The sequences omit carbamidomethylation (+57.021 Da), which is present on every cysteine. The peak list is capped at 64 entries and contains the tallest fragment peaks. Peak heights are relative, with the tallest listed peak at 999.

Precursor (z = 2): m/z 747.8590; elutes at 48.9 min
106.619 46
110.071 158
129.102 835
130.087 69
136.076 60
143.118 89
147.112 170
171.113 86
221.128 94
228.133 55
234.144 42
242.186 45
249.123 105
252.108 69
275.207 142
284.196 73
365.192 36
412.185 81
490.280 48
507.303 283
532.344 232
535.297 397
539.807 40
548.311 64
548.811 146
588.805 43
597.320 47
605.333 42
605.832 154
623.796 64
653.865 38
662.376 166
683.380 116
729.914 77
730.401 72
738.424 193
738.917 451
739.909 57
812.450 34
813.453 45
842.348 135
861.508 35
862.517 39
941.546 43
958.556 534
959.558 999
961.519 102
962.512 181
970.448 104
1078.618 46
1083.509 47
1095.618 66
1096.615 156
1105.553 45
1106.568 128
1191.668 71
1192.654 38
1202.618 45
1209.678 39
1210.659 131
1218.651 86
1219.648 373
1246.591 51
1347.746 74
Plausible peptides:
1) TFYLKGDTDGYSK (fairly high)
Intensity explained: 21% | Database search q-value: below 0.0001 | Neutral mass: 1493.703 Da | Residues the ladder does not order: T1-F2, G6-Y11
Peak assignments: 129.10 is y1-H2O | 130.09 is y1-NH3 | 136.08 is Y immonium | 147.11 is y1 | 221.13 is a2 | 234.14 is y2 | 249.12 is b2 | 412.19 is b3 | 623.80 is y11^2+ | 842.35 is y8 | 970.45 is y9 | 1246.59 is y11
Looks chimeric with: GLLNHPLTDSGLKK (2+, m/z 746.93): 171.11 is b2 | 275.21 is y2 | 284.20 is b3 | 532.34 is y5 | 535.30 is b5 | 958.56 is y9 | 1095.62 is y10 | 1105.55 is b11 | 1218.65 is b12

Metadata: Peptides were produced with trypsin as the protease. Fragmentation by HCD; spectra measured on Orbitrap Exploris 480.